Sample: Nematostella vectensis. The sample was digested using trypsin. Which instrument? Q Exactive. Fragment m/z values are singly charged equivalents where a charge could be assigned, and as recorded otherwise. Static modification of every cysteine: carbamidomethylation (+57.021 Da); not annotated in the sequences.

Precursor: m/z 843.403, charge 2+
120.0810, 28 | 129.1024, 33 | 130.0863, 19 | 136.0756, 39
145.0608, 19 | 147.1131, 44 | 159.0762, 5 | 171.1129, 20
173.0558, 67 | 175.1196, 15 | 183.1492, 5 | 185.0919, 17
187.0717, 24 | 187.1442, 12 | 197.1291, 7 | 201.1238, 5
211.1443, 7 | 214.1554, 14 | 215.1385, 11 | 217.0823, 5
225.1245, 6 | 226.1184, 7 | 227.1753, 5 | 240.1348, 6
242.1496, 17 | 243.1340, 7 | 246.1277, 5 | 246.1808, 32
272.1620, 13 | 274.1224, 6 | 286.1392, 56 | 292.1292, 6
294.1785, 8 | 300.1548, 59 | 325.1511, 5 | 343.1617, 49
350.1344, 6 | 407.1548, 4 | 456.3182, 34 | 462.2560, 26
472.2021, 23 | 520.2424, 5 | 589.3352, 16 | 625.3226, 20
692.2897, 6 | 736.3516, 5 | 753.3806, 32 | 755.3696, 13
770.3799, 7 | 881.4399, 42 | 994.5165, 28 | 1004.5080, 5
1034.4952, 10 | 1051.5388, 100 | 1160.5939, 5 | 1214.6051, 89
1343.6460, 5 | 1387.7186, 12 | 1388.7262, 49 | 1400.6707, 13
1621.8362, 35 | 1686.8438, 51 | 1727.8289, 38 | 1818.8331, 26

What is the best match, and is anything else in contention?
* [Carbamyl]-ELGEYGLQQYSEVK	probable

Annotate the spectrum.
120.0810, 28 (none) | 129.1024, 33 (y1-18) | 130.0863, 19 (y1-17) | 136.0756, 39 (imm(Y))
145.0608, 19 (a1) | 147.1131, 44 (y1) | 159.0762, 5 (int GE-28) | 171.1129, 20 (int LG)
173.0558, 67 (b1) | 175.1196, 15 (none) | 183.1492, 5 (none) | 185.0919, 17 (none)
187.0717, 24 (int GE) | 187.1442, 12 (none) | 197.1291, 7 (none) | 201.1238, 5 (none)
211.1443, 7 (none) | 214.1554, 14 (int LQ-28) | 215.1385, 11 (none) | 217.0823, 5 (int SE)
225.1245, 6 (none) | 226.1184, 7 (none) | 227.1753, 5 (none) | 240.1348, 6 (none)
242.1496, 17 (int LQ) | 243.1340, 7 (none) | 246.1277, 5 (none) | 246.1808, 32 (y2)
272.1620, 13 (none) | 274.1224, 6 (none) | 286.1392, 56 (b2) | 292.1292, 6 (int QY)
294.1785, 8 (none) | 300.1548, 59 (int LGE) | 325.1511, 5 (b3-18) | 343.1617, 49 (b3)
350.1344, 6 (int GEY) | 407.1548, 4 (int GEYG) | 456.3182, 34 (none) | 462.2560, 26 (y4)
472.2021, 23 (b4) | 520.2424, 5 (none) | 589.3352, 16 (none) | 625.3226, 20 (y5)
692.2897, 6 (b6) | 736.3516, 5 (y6-17) | 753.3806, 32 (y6) | 755.3696, 13 (none)
770.3799, 7 (none) | 881.4399, 42 (y7) | 994.5165, 28 (y8) | 1004.5080, 5 (none)
1034.4952, 10 (none) | 1051.5388, 100 (y9) | 1160.5939, 5 (none) | 1214.6051, 89 (y10)
1343.6460, 5 (y11) | 1387.7186, 12 (none) | 1388.7262, 49 (none) | 1400.6707, 13 (y12)
1621.8362, 35 (none) | 1686.8438, 51 (none) | 1727.8289, 38 (none) | 1818.8331, 26 (none)

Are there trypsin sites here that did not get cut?
It has none.

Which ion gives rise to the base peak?
The signal at m/z 1051.5388 corresponds to y9, namely the last 9 residues (GLQQYSEVK), charge 1+.

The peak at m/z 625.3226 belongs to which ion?
Assignment for m/z 625.3226: y5, i.e. the last 5 residues (YSEVK), charge 1+.